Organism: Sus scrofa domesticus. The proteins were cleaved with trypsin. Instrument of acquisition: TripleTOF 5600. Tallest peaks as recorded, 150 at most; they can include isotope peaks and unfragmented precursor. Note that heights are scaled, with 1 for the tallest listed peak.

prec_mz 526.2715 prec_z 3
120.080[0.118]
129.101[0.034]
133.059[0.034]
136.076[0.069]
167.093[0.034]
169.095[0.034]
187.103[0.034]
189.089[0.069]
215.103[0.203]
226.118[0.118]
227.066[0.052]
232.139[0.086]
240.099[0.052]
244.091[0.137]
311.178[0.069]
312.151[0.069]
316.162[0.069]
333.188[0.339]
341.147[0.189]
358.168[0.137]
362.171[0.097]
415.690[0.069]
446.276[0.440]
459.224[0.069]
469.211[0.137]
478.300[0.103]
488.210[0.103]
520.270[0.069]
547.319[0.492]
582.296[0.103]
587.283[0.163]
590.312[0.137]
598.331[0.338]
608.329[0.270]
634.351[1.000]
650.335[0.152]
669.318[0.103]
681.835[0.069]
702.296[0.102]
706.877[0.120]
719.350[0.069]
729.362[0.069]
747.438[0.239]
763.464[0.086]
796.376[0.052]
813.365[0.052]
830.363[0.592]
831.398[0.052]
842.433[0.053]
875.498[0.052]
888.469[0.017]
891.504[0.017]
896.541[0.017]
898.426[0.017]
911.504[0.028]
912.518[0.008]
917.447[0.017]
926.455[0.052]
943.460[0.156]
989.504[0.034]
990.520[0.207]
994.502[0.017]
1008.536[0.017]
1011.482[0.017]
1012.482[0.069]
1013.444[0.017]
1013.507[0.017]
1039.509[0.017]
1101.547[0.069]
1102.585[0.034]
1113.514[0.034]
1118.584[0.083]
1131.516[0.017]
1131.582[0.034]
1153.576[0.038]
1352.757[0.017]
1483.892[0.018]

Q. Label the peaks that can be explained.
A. 120.080 is imm(F), 215.103 is b2+, 226.118 is internal PQ, 232.139 is y2+, 244.091 is internal QD, 316.162 is y3-NH3+, 333.188 is y3+, 341.147 is internal PQD, 362.171 is b3+, 446.276 is y4+, 459.224 is b4+, 520.270 is p-H2O+++, 547.319 is y5+, 587.283 is b5+, 608.329 is y11++, 634.351 is y6+, 669.318 is internal PQDQLS, 702.296 is b6+, 747.438 is y7+, 830.363 is b7+, 875.498 is y8+, 943.460 is b8+, 990.520 is y9+, 1012.482 is b9-H2O+, 1013.444 is b9-NH3+, 1101.547 is y10-NH3+, 1113.514 is b10-H2O+, 1118.584 is y10+, 1131.516 is b10+

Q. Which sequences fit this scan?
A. VDFPQDQLSTLTGR
Probability: 99%

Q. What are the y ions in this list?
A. y2, y3, y4, y5, y6, y7, y8, y9, y10 and y11.

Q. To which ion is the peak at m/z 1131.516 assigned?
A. The peak at m/z 1131.516 comes from b10+, that is, the first 10 residues (VDFPQDQLST), charge 1+.